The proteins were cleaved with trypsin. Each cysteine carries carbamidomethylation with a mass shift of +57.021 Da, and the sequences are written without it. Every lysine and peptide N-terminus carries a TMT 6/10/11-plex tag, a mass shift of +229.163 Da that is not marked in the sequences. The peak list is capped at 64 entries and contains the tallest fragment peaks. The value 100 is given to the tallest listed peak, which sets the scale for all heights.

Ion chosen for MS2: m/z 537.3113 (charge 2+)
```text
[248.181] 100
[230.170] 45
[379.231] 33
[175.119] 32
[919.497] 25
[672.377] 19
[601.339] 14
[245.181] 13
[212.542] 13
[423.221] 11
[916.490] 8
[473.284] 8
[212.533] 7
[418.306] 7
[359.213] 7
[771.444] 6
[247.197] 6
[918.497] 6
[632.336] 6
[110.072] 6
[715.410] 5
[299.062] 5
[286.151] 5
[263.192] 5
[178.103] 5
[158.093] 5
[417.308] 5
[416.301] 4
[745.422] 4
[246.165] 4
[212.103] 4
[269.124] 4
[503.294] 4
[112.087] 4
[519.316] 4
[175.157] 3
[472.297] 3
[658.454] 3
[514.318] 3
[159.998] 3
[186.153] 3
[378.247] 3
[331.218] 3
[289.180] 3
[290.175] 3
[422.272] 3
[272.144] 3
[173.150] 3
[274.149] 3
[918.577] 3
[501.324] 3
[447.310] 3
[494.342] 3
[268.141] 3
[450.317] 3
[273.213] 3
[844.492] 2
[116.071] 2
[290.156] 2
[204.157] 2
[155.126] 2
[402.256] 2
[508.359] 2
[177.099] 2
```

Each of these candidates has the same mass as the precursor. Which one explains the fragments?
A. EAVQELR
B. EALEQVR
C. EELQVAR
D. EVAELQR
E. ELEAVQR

E

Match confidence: almost certain
Labelled peaks: 112.087 is imm R-NH3, 158.093 is y1-NH3, 175.119 is y1, 230.170 is intact tag, 286.151 is y2-NH3, 331.218 is a1, 359.213 is b1, 472.297 is b2, 473.284 is y4, 601.339 is b3, 672.377 is b4, 715.410 is y6, 771.444 is b5